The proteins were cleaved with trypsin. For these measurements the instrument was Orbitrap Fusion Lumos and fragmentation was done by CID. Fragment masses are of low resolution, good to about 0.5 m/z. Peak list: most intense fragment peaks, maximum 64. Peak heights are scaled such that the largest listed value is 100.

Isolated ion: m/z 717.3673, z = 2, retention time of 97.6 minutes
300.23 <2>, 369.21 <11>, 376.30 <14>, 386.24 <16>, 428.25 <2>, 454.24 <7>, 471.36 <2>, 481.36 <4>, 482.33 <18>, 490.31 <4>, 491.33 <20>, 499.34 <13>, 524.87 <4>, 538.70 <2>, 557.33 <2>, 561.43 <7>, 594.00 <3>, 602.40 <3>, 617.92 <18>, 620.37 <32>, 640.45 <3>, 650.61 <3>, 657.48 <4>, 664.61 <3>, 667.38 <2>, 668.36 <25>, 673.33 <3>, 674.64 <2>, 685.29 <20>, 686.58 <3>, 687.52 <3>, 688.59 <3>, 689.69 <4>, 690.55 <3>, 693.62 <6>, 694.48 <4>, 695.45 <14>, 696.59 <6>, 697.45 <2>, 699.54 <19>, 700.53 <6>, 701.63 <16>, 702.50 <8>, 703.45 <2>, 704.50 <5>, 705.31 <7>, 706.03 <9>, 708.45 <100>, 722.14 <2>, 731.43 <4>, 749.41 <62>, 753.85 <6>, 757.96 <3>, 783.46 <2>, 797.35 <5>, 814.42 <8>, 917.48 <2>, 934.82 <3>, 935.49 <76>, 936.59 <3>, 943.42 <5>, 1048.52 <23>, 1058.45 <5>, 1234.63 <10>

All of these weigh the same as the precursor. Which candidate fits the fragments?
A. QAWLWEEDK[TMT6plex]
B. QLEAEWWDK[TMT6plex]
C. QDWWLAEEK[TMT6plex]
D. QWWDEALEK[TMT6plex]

Final answer: A, QAWLWEEDK[TMT6plex].

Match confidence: very high, 99%
Ion assignments: {"b3-17": 369.21, "y1": 376.30, "b3": 386.24, "b4-18": 481.36, "b4-17": 482.33, "y2": 491.33, "b4": 499.34, "y6^2+": 524.87, "y3-18": 602.40, "y7^2+": 617.92, "y3": 620.37, "b5-18": 667.38, "b5-17": 668.36, "b5": 685.29, "p-18^2+": 708.45, "y4-18": 731.43, "y4": 749.41, "b6-17": 797.35, "b6": 814.42, "y5-18": 917.48, "y5": 935.49, "y5 isotope": 936.59, "b7": 943.42, "y6": 1048.52, "b8": 1058.45, "y7": 1234.63}